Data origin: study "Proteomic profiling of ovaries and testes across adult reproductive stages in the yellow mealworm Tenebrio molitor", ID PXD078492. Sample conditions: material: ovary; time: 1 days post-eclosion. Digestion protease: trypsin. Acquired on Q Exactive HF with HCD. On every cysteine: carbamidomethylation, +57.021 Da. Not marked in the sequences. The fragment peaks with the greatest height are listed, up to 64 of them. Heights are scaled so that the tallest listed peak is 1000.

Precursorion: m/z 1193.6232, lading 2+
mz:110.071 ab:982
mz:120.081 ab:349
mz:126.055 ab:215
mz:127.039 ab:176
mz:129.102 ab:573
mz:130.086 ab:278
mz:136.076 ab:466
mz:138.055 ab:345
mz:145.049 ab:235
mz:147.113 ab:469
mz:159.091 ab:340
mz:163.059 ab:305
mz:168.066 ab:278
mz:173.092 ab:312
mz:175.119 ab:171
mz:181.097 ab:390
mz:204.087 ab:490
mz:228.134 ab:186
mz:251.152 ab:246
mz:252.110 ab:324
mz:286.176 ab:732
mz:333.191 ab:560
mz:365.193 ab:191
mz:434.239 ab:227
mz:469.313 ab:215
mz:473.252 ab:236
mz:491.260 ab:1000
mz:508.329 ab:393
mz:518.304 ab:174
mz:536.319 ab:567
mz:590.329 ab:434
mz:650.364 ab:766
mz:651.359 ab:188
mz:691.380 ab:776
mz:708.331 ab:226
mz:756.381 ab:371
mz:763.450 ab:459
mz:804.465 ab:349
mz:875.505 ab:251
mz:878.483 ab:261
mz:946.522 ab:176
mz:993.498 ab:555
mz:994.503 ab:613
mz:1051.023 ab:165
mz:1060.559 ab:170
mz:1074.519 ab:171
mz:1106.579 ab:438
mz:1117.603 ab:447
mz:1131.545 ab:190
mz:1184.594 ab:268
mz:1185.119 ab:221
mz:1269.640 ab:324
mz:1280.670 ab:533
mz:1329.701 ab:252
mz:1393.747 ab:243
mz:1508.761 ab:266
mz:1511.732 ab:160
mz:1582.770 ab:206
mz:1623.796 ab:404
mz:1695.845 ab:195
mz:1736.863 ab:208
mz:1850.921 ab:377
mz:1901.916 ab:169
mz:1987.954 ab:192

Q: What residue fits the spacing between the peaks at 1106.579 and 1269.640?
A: Gap 163.061: tyrosine (Y), residue mass 163.063.

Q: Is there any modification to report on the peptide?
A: No.

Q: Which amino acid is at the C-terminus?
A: It is lysine (K).

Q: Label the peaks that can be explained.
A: 147.11 y1, 333.19 y2, 434.24 y3, 491.26 y4, 590.33 y5, 691.38 y6, 804.47 y7, 875.51 y8, 946.52 y9, 1060.56 y10, 1117.60 y11, 1280.67 y12, 1393.75 y13, 1508.76 y14, 1623.80 y15, 1736.86 y16, 1850.92 y17, 1987.95 y18, 994.50 y18++, 1051.02 y19++, 173.09 b2, 286.18 b3, 536.32 b5, 650.36 b6, 763.45 b7, 878.48 b8, 993.50 b9, 1106.58 b10, 1269.64 b11, 1511.73 b14, 756.38 b14++, 1582.77 b15, 1695.85 b16, 129.10 y1-H2O, 130.09 y1-NH3, 473.25 y4-H2O, 518.30 b5-H2O, 1185.12 prec-NH3++, 228.13 int(NI), 251.15 int(LH), 252.11 int(HN), 365.19 int(LHN), 110.07 immonium H, 136.08 immonium Y, 159.09 immonium W

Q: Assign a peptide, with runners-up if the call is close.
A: TAILHNIDDIYGNAALTVGTWK
Match probability: 99%
Next best: none